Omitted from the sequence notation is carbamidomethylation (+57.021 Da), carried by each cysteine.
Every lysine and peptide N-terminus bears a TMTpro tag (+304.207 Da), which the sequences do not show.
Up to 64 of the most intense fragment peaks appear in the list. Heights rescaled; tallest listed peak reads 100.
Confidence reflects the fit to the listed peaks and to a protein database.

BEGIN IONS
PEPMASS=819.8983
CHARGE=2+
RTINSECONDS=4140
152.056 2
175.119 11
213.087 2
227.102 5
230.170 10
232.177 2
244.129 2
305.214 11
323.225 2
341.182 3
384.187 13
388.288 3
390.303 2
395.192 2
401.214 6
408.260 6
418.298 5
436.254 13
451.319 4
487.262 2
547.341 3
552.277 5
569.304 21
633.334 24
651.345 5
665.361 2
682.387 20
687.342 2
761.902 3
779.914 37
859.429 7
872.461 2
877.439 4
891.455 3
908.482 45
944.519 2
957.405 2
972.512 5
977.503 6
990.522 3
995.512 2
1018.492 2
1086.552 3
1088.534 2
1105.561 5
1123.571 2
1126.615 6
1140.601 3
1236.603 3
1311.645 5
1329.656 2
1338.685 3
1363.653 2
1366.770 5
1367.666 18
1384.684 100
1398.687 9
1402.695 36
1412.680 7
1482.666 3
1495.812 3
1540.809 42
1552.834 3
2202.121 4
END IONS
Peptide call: MQS(ph)PELPAPER, 0.99
Mods: phosphorylation on S3 | Precursor error: +0.7 ppm | Share of listed intensity explained: 36% | Bonds covered: 6 of 10 | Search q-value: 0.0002 | Protein: Protein scribble homolog (Scrib, Q80U72) | Residues: 1483-1493 | Protein's organism: Mus musculus | Precursor neutral mass: 1637.782 Da | Stretches of unproven order: Q2-S3, P4-E5, P7-A8, P9-E10
Labelled peaks: 175.119 is y1, 305.214 is tag ion, 384.187 is y3-NH3, 395.192 is internal PAPE, 401.214 is y3, 408.260 is a1, 436.254 is b1, 552.277 is y5-NH3, 569.304 is y5, 633.334 is b3-H3PO4, 665.361 is y6-NH3, 682.387 is y6, 859.429 is b5-H3PO4, 891.455 is y8-NH3, 908.482 is y8, 957.405 is b5, 972.512 is b6-H3PO4, 977.503 is y9-H3PO4, 1105.561 is y10-H3PO4, 1140.601 is b8-H3PO4

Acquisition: The biological material was derived from Mus musculus. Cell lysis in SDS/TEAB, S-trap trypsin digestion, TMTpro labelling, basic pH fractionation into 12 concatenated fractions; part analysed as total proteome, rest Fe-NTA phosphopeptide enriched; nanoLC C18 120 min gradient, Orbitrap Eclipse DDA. Sample conditions: material: chondrocytes; extract: phosphopeptide enriched (Fe-NTA); fraction: 11. Peptides were produced with trypsin as the protease.